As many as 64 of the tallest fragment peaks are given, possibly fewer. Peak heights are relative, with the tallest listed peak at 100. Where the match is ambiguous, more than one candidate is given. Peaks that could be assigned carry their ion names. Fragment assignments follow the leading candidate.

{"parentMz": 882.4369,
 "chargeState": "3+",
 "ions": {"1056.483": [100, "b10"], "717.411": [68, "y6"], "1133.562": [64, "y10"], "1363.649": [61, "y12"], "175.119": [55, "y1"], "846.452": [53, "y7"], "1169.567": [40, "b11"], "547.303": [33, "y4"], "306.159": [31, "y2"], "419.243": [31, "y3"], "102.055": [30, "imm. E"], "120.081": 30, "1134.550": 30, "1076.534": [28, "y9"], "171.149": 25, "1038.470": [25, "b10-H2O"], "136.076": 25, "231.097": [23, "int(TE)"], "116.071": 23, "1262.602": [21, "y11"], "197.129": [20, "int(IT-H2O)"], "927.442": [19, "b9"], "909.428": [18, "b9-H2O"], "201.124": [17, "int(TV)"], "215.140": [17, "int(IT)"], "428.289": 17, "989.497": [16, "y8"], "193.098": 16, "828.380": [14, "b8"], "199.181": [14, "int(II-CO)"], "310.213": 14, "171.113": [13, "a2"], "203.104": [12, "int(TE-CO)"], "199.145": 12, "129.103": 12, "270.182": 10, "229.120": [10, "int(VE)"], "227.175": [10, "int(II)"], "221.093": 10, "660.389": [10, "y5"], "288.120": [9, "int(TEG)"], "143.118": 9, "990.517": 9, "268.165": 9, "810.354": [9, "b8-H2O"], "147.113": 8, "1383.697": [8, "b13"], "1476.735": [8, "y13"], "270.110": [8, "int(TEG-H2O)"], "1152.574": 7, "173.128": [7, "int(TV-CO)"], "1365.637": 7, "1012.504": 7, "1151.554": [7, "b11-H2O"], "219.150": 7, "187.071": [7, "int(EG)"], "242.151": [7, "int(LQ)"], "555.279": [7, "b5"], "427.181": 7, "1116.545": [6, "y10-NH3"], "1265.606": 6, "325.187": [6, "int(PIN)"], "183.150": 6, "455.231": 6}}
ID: TPINEDGTVEIITEGSE[Methyl]EGLQIMR 85%
Modifications: methylation on E17; Molecular formula: C111H185N29O43S; Monoisotopic mass: 2644.2902 Da; Share of listed intensity explained: 75%; Cleavages seen: 17 of 23; Protein's organism: Bacillus subtilis; Measured neutral mass: 2644.289 Da; Stretches of unproven order: T1-E5, D6-T8

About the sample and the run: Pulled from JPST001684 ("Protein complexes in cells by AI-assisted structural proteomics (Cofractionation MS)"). In terms of species, the sample is from Bacillus subtilis subsp. subtilis str. 168. The study maps protein–protein interactions in Bacillus subtilis by combining in-cell crosslinking MS, co-fractionation MS and AlphaFold-Multimer structure prediction. In this co-fractionation dataset, lysates of cells crosslinked in vivo with DSSO and of untreated cells (three replicates each) were separated by size exclusion chromatography and fractions analysed by label-free LC-MS/MS to compare co-elution profiles. Experimental condition: strain: 168. enzyme=trypsin. Instrument of acquisition: Q Exactive.